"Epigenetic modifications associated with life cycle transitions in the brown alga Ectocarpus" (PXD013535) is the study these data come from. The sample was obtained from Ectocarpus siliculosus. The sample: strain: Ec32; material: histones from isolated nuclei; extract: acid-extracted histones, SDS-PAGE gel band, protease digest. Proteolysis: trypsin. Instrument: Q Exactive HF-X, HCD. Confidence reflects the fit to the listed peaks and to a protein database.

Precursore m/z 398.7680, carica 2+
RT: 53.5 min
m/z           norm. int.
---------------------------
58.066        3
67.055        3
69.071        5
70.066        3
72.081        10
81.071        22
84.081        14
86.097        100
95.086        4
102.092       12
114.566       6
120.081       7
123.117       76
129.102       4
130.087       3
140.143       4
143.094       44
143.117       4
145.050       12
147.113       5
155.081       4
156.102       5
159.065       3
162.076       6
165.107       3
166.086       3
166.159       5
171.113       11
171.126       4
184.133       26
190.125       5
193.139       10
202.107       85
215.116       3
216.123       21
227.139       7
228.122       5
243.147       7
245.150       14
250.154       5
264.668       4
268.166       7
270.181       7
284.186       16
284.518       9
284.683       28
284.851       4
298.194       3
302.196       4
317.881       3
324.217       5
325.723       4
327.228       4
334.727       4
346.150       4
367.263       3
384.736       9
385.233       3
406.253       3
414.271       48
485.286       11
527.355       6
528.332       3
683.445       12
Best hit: IGVIPGIK - leaning; IGVIPGLK - doubtful
The I/L forms fit the peaks equally well.
Neutral mass: 795.521 Da
Marked peaks (top candidate):
y1: 147.113
y4: 414.271
y5: 527.355
y7: 683.445
b2: 171.113
b3: 270.181
y1-H2O: 129.102
y1-NH3: 130.087
a2: 143.117
int(IPG): 268.166
immonium P: 70.066
immonium V: 72.081
immonium K-NH3: 84.081
immonium L/I: 86.097